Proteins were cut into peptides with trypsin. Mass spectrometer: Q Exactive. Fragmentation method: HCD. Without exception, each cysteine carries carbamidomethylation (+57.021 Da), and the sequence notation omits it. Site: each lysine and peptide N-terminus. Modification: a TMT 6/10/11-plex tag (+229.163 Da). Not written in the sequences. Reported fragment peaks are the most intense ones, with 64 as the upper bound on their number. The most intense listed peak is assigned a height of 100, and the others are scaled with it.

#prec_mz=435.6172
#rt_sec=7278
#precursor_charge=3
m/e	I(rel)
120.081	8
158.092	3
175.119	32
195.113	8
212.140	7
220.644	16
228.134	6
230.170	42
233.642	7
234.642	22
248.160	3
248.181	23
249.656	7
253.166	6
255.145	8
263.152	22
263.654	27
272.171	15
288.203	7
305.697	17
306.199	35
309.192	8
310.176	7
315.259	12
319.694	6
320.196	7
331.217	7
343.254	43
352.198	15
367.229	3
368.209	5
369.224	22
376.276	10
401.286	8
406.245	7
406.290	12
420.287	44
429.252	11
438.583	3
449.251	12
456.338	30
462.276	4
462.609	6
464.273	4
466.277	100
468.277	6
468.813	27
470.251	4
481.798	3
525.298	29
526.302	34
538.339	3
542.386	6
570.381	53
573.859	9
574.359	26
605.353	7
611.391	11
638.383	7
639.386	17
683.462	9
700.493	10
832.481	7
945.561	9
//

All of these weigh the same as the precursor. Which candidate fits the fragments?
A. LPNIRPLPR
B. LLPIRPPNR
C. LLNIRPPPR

Which one? C, LLNIRPPPR.

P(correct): 99%
Matched peaks:
175.12	y1
272.17	y2
369.22	y3
466.28	y4
233.64	y4²⁺
481.80	y8²⁺
343.25	b1
456.34	b2
570.38	b3
683.46	b4
420.29	b5²⁺
468.81	b6²⁺
158.09	y1-NH3
255.15	y2-NH3
352.20	y3-NH3
449.25	y4-NH3
605.35	y5-NH3
832.48	y7-NH3
945.56	y8-NH3
315.26	a1
542.39	a3
195.11	int. PP
228.13	int. LN
230.17	tag ion